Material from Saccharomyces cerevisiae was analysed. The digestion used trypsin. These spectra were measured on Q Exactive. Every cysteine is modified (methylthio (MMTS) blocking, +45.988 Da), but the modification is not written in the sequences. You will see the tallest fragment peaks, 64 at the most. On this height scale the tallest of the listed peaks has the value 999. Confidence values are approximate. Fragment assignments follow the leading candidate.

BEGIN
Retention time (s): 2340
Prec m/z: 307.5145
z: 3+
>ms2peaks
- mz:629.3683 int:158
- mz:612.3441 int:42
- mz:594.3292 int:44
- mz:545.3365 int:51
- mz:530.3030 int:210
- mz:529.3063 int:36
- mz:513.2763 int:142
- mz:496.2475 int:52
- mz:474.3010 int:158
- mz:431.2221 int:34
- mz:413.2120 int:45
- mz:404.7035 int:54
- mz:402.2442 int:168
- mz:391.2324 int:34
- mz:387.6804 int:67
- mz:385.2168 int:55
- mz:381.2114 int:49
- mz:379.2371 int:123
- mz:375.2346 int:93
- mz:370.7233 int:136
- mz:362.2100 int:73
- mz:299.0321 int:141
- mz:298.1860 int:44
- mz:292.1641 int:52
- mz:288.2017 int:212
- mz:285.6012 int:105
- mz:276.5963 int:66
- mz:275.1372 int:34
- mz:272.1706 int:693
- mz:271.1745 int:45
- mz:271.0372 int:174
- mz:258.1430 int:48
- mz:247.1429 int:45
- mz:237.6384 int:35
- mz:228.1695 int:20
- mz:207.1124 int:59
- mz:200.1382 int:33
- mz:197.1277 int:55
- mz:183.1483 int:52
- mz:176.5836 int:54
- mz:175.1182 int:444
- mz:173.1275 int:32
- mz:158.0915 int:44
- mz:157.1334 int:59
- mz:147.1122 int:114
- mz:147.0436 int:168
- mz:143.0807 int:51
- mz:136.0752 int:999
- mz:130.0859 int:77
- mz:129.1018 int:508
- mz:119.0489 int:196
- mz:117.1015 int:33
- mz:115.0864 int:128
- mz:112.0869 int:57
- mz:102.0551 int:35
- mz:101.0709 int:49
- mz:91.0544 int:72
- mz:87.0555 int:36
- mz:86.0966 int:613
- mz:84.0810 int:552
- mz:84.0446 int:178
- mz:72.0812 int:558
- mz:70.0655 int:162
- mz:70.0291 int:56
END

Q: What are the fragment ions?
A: immonium V (72.0812), immonium Q-NH3 (84.0446), immonium K-NH3 (84.0810), immonium L/I (86.0966), immonium N (87.0555), immonium Q (101.0709), immonium R-NH3 (112.0869), immonium Y (136.0752), y1-NH3 (158.0915), y1 (175.1182), internal KV (228.1695), y2-NH3 (271.1745), b2-NH3 (275.1372), y2 (288.2017), b2 (292.1641), y6-NH3²⁺ (370.7233), y6²⁺ (379.2371), y3-NH3 (385.2168), b3 (391.2324), y3 (402.2442), y4-NH3 (513.2763), y4 (530.3030), y5-NH3 (612.3441), y5 (629.3683)

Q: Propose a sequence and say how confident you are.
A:
  YKVQNIR: 0.99

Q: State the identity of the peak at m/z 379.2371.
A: m/z 379.2371 corresponds to y6²⁺, i.e. the last 6 residues (KVQNIR), charge 2+.

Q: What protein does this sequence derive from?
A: Phenylalanine--tRNA ligase alpha subunit (FRS2, P15625), residues 471 to 477.